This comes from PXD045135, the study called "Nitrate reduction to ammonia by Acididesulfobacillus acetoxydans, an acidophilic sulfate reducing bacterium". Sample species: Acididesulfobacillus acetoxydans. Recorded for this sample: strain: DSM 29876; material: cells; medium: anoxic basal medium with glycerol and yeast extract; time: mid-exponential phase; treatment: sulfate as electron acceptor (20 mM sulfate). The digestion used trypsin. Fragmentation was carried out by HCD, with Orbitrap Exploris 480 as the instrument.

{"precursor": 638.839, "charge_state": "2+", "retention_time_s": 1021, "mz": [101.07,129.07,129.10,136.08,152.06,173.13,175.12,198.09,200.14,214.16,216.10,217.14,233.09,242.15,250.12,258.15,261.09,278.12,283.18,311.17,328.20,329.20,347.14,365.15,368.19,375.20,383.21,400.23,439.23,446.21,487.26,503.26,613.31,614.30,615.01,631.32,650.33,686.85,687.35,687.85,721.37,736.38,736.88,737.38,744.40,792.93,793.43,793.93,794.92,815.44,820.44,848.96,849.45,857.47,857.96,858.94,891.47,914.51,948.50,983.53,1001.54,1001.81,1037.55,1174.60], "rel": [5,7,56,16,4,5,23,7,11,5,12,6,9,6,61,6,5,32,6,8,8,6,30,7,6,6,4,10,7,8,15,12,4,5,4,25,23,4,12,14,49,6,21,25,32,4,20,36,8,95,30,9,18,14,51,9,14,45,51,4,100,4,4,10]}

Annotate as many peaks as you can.
* 175.12 = y1
* 400.23 = y3
* 487.26 = y4
* 650.33 = y5
* 721.37 = y6
* 820.44 = y7
* 891.47 = y8
* 948.50 = y9
* 129.07 = b2
* 216.10 = b3
* 383.21 = y3-NH3
* 198.09 = b3-H2O
* 311.17 = b4-H2O
* 368.19 = b5-H2O
* 439.23 = b6-H2O
* 101.07 = a2
* 242.15 = int(LGA)
* 258.15 = int(SLG)
* 136.08 = immonium Y

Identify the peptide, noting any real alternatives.
GASLGAVAYSPQR [0.99]
Probably co-isolated: NYSVALQQAER, charge 2, m/z 639.83; its peaks: b2 278.12, b3 365.15, y3 375.20, y4 503.26, y5 631.32, y6 744.40, y7 815.44, y8 914.51, y9 1001.54